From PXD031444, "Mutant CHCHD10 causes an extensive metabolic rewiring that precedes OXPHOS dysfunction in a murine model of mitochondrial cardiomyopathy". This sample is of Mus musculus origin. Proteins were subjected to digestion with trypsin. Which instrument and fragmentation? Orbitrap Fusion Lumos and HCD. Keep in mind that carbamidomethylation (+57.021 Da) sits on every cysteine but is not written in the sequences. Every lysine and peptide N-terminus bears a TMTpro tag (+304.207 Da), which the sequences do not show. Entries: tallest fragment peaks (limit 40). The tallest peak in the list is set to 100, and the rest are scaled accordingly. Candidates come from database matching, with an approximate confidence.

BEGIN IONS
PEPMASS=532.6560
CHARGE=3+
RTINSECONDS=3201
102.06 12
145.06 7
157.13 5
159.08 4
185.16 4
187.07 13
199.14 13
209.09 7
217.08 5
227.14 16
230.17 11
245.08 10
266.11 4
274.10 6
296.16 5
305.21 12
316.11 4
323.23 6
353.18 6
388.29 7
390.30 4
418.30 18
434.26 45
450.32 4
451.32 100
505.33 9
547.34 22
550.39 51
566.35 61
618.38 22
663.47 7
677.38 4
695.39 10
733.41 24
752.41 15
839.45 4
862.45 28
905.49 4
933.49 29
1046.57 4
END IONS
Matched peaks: 451.32 (y1+), 550.39 (y2+), 663.47 (y3+), 418.30 (b1+), 547.34 (b2+), 618.38 (b3+), 733.41 (b4+), 933.49 (b6+), 1046.57 (b7+), 390.30 (a1+), 905.49 (a6+), 159.08 (internal AD-CO), 187.07 (internal AD), 316.11 (internal EAD), 102.06 (imm E), 305.21 (intact tag)
Putative peptide: LEADAELVK
Estimated confidence: about even
Next best: LEADALEVK - less likely